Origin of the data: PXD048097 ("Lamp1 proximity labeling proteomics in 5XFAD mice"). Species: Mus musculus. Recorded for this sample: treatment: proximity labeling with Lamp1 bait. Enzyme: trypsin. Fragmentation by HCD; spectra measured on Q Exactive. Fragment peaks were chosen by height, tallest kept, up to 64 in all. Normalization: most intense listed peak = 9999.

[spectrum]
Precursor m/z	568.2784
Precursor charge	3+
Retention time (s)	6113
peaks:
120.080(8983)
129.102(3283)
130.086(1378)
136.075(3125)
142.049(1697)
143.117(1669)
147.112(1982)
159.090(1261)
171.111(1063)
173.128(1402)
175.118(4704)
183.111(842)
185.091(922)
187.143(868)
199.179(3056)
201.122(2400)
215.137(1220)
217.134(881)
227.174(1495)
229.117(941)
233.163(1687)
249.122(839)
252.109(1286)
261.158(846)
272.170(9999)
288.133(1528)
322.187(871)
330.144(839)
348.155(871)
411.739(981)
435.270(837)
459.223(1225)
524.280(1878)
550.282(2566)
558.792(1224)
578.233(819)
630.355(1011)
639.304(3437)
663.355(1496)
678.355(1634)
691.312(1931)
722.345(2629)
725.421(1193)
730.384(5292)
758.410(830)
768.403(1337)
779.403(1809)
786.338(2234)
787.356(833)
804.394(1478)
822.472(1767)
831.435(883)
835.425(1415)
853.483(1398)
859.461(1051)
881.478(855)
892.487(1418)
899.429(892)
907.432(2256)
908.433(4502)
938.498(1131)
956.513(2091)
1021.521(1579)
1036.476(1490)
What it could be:
- [Gln->pyro-Glu]-QFSIDPDLLVDSENK	probable
Molecular formula: C75H115N17O28
Calculated mass: 1701.8097 Da
Observed mass: 1701.813 Da
Order not shown by the fragments: Q1-I4, D5-D7, V10-E13
Fragment assignments:
120.080,imm(F)
129.102,y1-H2O
786.338,b7
147.112,y1
691.312,y6
804.394,y7
130.086,y1-NH3
459.223,b4
899.429,b8
261.158,y2